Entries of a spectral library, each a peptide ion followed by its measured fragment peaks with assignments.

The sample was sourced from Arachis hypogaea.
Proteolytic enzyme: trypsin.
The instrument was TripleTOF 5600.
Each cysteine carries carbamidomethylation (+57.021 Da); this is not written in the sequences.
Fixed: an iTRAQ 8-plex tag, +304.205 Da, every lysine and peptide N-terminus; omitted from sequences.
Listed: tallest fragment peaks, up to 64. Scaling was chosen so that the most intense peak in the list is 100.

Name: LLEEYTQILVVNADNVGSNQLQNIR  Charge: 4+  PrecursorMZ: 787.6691
136.074	38	immonium Y
143.101	5	?
145.103	5	?
158.090	9	y1-17
171.148	6	?
175.118	21	y1
185.165	9	internal LV-28
186.085	10	?
213.160	7	internal LV
214.118	11	internal VN
214.156	5	internal QI-28
219.193	5	?
227.176	9	internal IL
230.113	12	internal TQ
242.150	6	internal QI
243.111	6	internal NQ
247.107	8	?
259.095	15	internal EE
285.157	5	internal VNA
288.204	9	y2
301.116	9	internal NAD
305.209	9	?
313.191	5	?
356.191	5	internal NQL
372.181	6	?
385.222	6	y3-17
390.299	6	a1
400.185	6	internal VNAD
402.249	19	y3
418.296	64	b1
497.203	8	?
514.227	8	?
530.304	24	y4
531.380	39	b2
643.392	30	y5
660.426	53	b3
761.474	6	a4
771.440	7	y6
771.463	10	b4-18
789.470	80	b4
790.497	8	?
885.503	13	y7
952.542	36	b5
972.542	15	?
1012.535	14	y9-17
1029.553	100	y9
1029.588	10	?
1035.567	16	b6-18
1035.574	13	?
1053.568	7	?
1053.580	14	b6
1053.601	8	?
1070.614	5	?
1128.607	7	y10
1128.649	7	?
1163.623	8	?
1163.626	10	b7-18
1163.650	9	?
1181.616	7	?
1181.653	45	b7
1181.700	8	?
1242.650	5	y11
1294.717	8	b8
1294.743	12	?
Probability correct: 99%

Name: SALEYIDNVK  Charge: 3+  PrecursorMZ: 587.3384
110.070	12	?
136.073	100	immonium Y
141.101	12	?
143.099	35	?
145.099	21	?
153.104	12	?
159.102	12	?
160.087	11	?
163.109	14	?
175.117	11	?
201.119	11	?
201.180	84	?
203.180	17	?
219.191	47	?
221.192	12	?
223.199	11	?
255.086	16	?
257.093	16	?
259.092	20	?
305.210	30	?
323.225	16	?
374.233	16	?
392.248	16	b1
418.298	8	?
419.227	10	?
420.240	21	?
434.243	8	?
434.262	13	?
445.275	13	b2-18
451.308	69	?
451.325	61	y1
463.279	28	b2
463.297	9	?
476.291	10	?
477.256	11	?
491.262	8	?
494.284	10	?
538.353	18	?
548.361	17	a3
550.385	10	y2
562.359	9	?
576.371	50	b3
578.343	8	?
604.383	10	?
605.326	21	?
646.419	9	?
653.364	13	?
664.443	11	y3
677.410	10	?
688.344	9	?
688.379	17	?
705.380	8	?
705.409	60	b4
705.438	10	?
706.364	14	?
707.393	8	?
779.483	11	?
790.476	10	?
819.453	10	?
839.483	11	?
868.441	10	?
868.481	10	b5
933.482	9	?
933.513	9	?
Probability correct: 99%

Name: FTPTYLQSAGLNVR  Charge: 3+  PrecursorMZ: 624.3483
110.068	21	?
136.073	100	immonium Y
141.098	10	?
143.100	21	?
145.095	15	?
147.105	15	?
163.106	8	?
169.130	11	?
171.111	9	internal GL
175.117	29	y1
186.121	8	?
197.125	9	?
201.178	34	?
203.180	12	?
216.092	11	?
219.190	27	?
221.189	10	?
255.083	10	?
269.159	18	?
285.154	10	?
305.213	16	intact tag
311.176	10	?
323.217	8	?
388.236	8	y3
418.298	30	?
424.282	13	a1
451.323	23	?
452.277	56	b1
471.268	8	?
475.323	10	?
501.327	9	?
508.333	8	?
509.284	9	?
525.335	9	a2
535.312	22	b2-18
535.336	12	?
553.323	40	b2
553.345	21	?
558.341	29	y5
629.379	32	y6
644.319	8	?
667.388	44	?
667.421	13	?
686.396	11	?
686.427	16	?
716.409	83	y7
733.391	16	?
733.422	33	b4-18
751.439	38	b4
809.419	9	?
827.447	16	y8-17
844.454	25	y8
844.488	28	?
849.471	8	?
849.475	8	?
849.497	10	?
886.519	11	?
896.475	17	b5-18
896.503	7	?
908.538	15	?
914.490	19	b5
1089.610	11	?
1090.599	8	?
1189.669	9	?
Probability correct: 99%

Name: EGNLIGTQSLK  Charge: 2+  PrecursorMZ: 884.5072
141.094	8	?
143.100	8	?
145.101	5	?
147.107	5	?
175.117	4	?
201.178	14	?
203.180	6	?
205.186	4	?
219.187	9	?
219.198	6	?
221.195	5	?
223.197	6	?
305.209	7	?
360.188	6	?
360.203	12	?
419.259	11	?
433.248	4	?
434.254	16	b1
451.310	13	y1
451.338	4	?
492.287	5	?
493.268	5	?
493.284	15	?
493.309	4	?
506.262	25	?
506.291	4	?
564.401	4	y2
605.323	16	b3
605.344	4	?
606.299	4	?
651.433	9	y3
660.402	6	?
678.439	8	?
680.450	7	?
690.400	9	?
704.399	8	?
718.407	21	b4
718.437	5	?
781.448	7	?
781.475	5	?
782.440	8	?
782.469	23	?
803.489	5	a5
831.480	17	b5
831.518	9	?
875.475	4	?
875.548	7	?
880.546	5	y5
888.517	5	b6
937.560	8	y6
937.584	10	?
1008.501	6	?
1050.646	5	y7
1117.636	5	b8
1186.631	5	b9-18
1334.763	8	?
1334.820	4	y10
1334.849	5	?
1446.812	6	?
1462.742	7	?
1463.799	8	?
1463.858	11	?
1463.898	18	?
1766.966	100	?
Probability correct: 99%